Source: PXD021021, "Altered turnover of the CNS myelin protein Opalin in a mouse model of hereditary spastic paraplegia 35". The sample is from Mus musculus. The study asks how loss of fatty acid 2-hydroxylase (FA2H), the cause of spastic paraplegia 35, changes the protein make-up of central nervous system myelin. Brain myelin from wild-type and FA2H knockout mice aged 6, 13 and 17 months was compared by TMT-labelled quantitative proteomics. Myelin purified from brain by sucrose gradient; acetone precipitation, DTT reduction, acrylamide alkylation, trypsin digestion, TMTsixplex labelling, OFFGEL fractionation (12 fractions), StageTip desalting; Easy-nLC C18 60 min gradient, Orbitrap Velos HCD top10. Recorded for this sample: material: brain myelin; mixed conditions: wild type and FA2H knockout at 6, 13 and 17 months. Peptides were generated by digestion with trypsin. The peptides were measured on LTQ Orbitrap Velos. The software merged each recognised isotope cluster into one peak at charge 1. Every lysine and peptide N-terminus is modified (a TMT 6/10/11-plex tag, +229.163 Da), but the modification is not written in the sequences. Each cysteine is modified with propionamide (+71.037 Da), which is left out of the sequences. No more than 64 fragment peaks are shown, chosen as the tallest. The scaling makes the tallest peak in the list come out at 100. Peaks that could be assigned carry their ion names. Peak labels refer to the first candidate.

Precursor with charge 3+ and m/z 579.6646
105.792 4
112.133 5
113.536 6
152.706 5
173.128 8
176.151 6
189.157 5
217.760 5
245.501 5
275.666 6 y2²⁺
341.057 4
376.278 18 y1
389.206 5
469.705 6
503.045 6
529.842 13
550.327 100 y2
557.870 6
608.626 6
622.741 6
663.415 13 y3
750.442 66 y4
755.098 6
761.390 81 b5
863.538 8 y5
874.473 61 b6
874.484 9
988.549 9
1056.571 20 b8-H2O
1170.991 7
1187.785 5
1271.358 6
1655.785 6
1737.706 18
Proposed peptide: VCGSNLLSICK (confident)
Mods: only the fixed ones | Molecular formula: C69[13C]8H135N17[15N]2O21S2 | Precursor error: -0.6 ppm | Intensity explained: 69% | Cleavages seen: 6 of 10 | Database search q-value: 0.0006 | From protein: Myelin proteolipid protein (Plp1, P60202) | Protein positions: 219-229 | Species: Mus musculus